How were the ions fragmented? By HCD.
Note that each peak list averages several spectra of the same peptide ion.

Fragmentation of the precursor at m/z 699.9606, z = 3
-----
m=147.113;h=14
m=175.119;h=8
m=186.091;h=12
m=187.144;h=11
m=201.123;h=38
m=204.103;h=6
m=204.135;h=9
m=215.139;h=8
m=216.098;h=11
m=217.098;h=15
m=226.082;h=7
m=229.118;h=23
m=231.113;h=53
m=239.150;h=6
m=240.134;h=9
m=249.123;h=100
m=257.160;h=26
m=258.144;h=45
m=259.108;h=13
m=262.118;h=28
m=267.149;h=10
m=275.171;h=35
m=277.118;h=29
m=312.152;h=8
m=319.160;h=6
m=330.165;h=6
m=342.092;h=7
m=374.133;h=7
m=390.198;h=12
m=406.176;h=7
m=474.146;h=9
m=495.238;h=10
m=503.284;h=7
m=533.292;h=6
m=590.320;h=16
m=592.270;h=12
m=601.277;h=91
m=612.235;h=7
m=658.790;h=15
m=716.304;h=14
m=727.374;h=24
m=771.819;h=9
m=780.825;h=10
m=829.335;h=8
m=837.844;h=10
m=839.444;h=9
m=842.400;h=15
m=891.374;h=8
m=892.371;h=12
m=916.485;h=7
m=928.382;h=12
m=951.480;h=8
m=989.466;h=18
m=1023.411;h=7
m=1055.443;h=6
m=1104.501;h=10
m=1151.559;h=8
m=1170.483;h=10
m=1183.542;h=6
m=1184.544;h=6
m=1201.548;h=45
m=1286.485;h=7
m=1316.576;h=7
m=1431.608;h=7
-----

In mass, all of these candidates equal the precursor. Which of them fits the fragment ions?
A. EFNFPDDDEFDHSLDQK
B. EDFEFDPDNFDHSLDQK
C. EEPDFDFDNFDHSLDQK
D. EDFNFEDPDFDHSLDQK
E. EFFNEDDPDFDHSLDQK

Chosen: E (EFFNEDDPDFDHSLDQK). b and y ion matches: 11 for A, 9 for B, 9 for C, 14 for D and 19 for E.

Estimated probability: 0.99
Matched peaks: y1 147.113, internal SL 201.123, internal LD 229.118, a2 249.123, y2-H2O 257.160, y2-NH3 258.144, b2-H2O 259.108, internal FN 262.118, y2 275.171, b2 277.118, y3 390.198, b3-H2O 406.176, internal NEDD 474.146, y8^2 495.238, y4 503.284, y5 590.320, y10-H2O^2 592.270, y10^2 601.277, internal PDFDH 612.235, y11^2 658.790, y12^2 716.304, y6 727.374, y13-H2O^2 771.819, y13^2 780.825, y14-NH3^2 829.335, y14^2 837.844, y7 842.400, y8 989.466, y9 1104.501, y10-H2O 1183.542, y10-H2O 13C 1184.544, y10 1201.548, y11 1316.576, y12 1431.608